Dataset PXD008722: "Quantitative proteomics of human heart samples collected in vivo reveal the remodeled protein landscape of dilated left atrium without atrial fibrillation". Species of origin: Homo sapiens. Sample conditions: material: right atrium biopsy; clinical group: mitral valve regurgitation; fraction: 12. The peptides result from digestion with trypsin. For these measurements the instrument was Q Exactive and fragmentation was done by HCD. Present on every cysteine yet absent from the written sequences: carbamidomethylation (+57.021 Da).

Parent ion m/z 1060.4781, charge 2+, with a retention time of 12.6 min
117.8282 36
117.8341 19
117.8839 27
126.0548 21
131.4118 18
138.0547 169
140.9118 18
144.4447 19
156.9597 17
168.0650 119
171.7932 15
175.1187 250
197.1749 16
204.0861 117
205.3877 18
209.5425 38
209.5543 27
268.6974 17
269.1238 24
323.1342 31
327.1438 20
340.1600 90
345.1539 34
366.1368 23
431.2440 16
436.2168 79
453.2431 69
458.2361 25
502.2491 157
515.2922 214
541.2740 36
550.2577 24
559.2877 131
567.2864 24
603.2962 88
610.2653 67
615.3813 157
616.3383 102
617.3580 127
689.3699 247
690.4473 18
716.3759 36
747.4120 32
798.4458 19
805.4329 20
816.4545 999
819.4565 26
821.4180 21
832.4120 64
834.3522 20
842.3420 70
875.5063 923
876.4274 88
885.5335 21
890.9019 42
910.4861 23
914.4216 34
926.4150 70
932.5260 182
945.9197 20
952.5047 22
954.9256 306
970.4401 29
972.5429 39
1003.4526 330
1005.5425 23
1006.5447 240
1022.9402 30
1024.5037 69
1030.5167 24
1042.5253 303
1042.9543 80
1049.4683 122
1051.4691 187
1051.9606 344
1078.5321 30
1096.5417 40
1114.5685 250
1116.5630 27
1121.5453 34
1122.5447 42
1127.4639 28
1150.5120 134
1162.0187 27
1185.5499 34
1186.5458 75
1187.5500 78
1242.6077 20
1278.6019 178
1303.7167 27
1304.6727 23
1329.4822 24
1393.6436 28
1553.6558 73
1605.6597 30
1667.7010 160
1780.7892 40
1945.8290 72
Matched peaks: 1051.9606 = p-NH3++; 1003.4526 = y18++; 954.9256 = y17++; 175.1187 = y1; 515.2922 = y4; 1051.4691 = p-H2O++; 1278.6019 = y11; 1667.7010 = y14; 1150.5120 = y10; 1049.4683 = y9; 616.3383 = y5; 340.1600 = b4; 436.2168 = b5-NH3; 1553.6558 = y13; 1945.8290 = b18; 926.4150 = y16++; 842.3420 = b8; 453.2431 = b5; 832.4120 = y7; 890.9019 = y15++; 1780.7892 = y15; 323.1342 = b4-NH3; 1605.6597 = b15; 970.4401 = b9; 1393.6436 = y12; 567.2864 = b6; 269.1238 = b3; 550.2577 = b6-NH3; 945.9197 = y17-H2O++; 834.3522 = y14++
Potential peptides:
  NPGALNCDKTGCSETPKN(+0.98)R: 98%
Chemical formula: C83H138N28O33S2; Mass error: -0.3 ppm; Explained intensity: 35%; Backbone bonds with an ion: 14 of 18; Protein: Sarcalumenin (SRL, Q86TD4); Protein's organism: Homo sapiens; Measured neutral mass: 2118.942 Da; Order not shown by the fragments: G11-C12, S13-E14, P16-N18